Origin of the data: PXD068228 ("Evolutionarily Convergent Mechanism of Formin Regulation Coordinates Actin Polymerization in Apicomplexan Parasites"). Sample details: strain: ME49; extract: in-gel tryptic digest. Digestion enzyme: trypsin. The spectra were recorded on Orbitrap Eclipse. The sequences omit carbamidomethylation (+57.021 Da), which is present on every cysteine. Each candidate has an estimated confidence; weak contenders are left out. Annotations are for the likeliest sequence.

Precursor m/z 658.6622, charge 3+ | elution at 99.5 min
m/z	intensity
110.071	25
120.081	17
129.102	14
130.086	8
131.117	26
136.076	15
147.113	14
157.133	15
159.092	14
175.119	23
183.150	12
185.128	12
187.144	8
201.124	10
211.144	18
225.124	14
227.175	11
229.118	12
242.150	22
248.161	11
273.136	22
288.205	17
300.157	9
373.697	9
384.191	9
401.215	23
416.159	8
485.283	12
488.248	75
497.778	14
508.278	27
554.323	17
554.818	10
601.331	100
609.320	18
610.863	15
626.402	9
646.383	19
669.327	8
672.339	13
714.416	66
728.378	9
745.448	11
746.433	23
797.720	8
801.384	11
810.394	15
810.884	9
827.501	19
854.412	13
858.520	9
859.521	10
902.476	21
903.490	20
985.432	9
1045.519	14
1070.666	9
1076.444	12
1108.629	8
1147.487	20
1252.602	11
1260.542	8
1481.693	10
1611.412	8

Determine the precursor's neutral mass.
First m/z − 1.00728, then × 3: 1972.965 Da.

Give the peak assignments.
y1 +R: 175.119
y3 +PE: 401.215
y4 +S: 488.248
y5 +L: 601.331
y6 +L: 714.416
y7 +L: 827.501
b2 +AI: 185.128
b6: 672.339
b7 +E: 801.384
b9 +DC: 1076.444
b10 +A: 1147.487
y3-NH3: 384.191
a2: 157.133

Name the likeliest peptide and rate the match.
AILDCVEDCALLLSPER
Certainty: 99%
Other contenders: n/a

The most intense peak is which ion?
The ion observed at m/z 601.331 is y5. It represents the last 5 residues (LSPER), charge 1+.

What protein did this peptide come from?
Transportin-3 (TGME49_264830, S8GH49), residues 657 to 673.